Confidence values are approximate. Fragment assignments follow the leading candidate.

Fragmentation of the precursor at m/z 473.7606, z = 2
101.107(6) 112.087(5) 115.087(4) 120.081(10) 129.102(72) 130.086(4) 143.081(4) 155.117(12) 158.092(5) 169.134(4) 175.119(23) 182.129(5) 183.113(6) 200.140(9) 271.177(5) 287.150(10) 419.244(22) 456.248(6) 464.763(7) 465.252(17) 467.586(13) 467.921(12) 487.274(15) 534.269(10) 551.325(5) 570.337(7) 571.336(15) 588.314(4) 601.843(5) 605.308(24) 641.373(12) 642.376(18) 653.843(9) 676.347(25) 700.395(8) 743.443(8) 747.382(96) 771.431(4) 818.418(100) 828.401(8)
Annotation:
m/z 175.119: y1
m/z 419.244: y3
m/z 534.269: y4
m/z 605.308: y5
m/z 676.347: y6
m/z 747.382: y7
m/z 818.418: y8
m/z 200.140: b2
m/z 271.177: b3
m/z 158.092: y1-17
m/z 182.129: b2-18
m/z 183.113: b2-17
m/z 101.107: a1
m/z 465.252: prec-17^2
m/z 115.087: internal AA-28
m/z 143.081: internal AA
m/z 112.087: imm. R-17
Rank 1: KAAAADMLR, 99%
Modified residues: none
Calculated monoisotopic mass: 945.5066 Da
Mass error: +0.1 ppm
Matched intensity: 58%
Backbone bonds with an ion: 7 of 8
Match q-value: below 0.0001
From protein: ATP-dependent Clp protease ATP-binding subunit ClpX (clpX, B2UQZ1)
Neutral mass: 945.507 Da

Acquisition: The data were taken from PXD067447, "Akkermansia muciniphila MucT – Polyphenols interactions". The sample under study is from Akkermansia muciniphila ATCC BAA-835. Experimental condition: strain: MucT (ATCC BAA-835); material: cells; medium: basal medium; treatment: vehicle control; time: 21 h. Digestion enzyme: trypsin. Acquisition details: instrument Orbitrap Exploris 480, fragmentation HCD.